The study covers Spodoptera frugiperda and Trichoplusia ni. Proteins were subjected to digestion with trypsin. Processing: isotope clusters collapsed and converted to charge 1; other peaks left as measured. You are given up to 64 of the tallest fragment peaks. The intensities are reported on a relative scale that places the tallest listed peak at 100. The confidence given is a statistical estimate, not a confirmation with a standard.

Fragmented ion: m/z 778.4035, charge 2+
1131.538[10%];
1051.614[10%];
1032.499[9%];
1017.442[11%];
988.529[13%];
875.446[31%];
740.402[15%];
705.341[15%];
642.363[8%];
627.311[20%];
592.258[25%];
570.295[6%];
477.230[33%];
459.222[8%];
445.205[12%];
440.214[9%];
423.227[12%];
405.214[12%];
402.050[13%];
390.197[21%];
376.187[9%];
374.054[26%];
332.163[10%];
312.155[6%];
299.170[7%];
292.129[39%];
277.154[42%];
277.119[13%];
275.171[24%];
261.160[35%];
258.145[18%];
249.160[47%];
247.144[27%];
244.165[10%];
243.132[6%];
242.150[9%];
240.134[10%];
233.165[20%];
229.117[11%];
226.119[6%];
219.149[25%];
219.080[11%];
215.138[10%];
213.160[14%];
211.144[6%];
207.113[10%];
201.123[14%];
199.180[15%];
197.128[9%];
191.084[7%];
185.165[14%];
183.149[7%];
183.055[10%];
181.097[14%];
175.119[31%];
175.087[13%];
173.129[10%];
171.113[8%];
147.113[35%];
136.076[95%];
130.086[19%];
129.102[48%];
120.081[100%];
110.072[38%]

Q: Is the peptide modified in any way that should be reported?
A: Yes, this peptide carries deamidation on N11.

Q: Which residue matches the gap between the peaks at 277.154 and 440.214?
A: Observed 163.060, residue mass 163.063, matched to tyrosine (Y).

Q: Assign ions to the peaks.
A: 147.113 y(1) +K, 275.171 y(3) +GA, 390.197 y(4) +N(deam), 477.230 y(5) +S, 592.258 y(6) +D, 705.341 y(7) +I, 875.446 y(9) +GL, 988.529 y(10) +I, 277.154 b(2) +YL, 440.214 b(3) +Y, 129.102 y(1)-H2O, 130.086 y(1)-NH3, 201.123 y(2)-NH3, 258.145 y(3)-NH3, 459.222 y(5)-H2O, 249.160 a(2), 299.170 int QIG, 405.214 int LYQ, 136.076 Imm-Y

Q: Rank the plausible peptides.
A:
1. YLYQIGLIDSN(deam)GAK [0.99]

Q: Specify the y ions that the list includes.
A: y1, y3, y4, y5, y6, y7, y9 and y10.